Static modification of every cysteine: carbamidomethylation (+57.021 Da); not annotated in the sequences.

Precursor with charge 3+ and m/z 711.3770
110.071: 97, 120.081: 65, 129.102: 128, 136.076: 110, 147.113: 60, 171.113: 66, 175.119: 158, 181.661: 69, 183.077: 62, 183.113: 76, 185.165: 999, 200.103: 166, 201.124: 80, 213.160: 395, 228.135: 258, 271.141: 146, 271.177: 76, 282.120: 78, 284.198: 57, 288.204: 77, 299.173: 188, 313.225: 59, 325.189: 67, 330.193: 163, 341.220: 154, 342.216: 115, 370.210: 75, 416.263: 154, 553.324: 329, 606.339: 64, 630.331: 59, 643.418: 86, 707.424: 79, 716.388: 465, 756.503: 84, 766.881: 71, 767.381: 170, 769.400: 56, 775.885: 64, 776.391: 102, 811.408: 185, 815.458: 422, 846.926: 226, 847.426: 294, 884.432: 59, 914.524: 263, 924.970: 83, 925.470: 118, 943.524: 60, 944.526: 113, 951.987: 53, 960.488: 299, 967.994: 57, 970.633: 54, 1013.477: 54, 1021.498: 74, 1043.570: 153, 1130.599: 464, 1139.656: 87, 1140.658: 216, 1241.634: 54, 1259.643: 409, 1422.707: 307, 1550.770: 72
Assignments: 175.119 = y1; 288.204 = y2; 416.263 = y3; 553.324 = y4; 716.388 = y5; 815.458 = y6; 914.524 = y7; 1043.570 = y8; 1130.599 = y9; 1259.643 = y10; 630.331 = y10++; 1422.707 = y11; 1550.770 = y12; 775.885 = y12++; 811.408 = y13++; 846.926 = y14++; 924.970 = y16++; 960.488 = y17++; 213.160 = b2; 284.198 = b3; 341.220 = b4; 271.177 = y2-NH3; 1241.634 = y10-H2O; 766.881 = y12-H2O++; 767.381 = y12-NH3++; 185.165 = a2; 313.225 = a4; 171.113 = int VA; 200.103 = int AQ; 228.135 = int VAG; 271.141 = int AAQ; 299.173 = int AGVA; 370.210 = int VAAQ; 110.071 = H immonium; 136.076 = Y immonium; 776.391 = y12++ isotope; 847.426 = y14++ isotope; 925.470 = y16++ isotope
Match: LVAGVAAQYESEVVYHQIR
Reliability: 99%
Modifications: none
Molecular formula: C96H150N26O29
Share of listed intensity explained: 78%
Bonds covered: 17 of 18
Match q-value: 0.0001
Source protein: Iron-sulfur cluster assembly SufBD family protein Rv1461 (Rv1461, P9WFP7)
Organism: Mycobacterium tuberculosis
Observed mass: 2131.109 Da
Order not fixed by the main ion series: L1-V2

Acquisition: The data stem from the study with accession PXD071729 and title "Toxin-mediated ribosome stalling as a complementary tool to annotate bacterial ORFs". The analysed material came from Mycobacterium tuberculosis H37Rv. Peptides were generated by digestion with trypsin. Data were collected on Orbitrap Eclipse.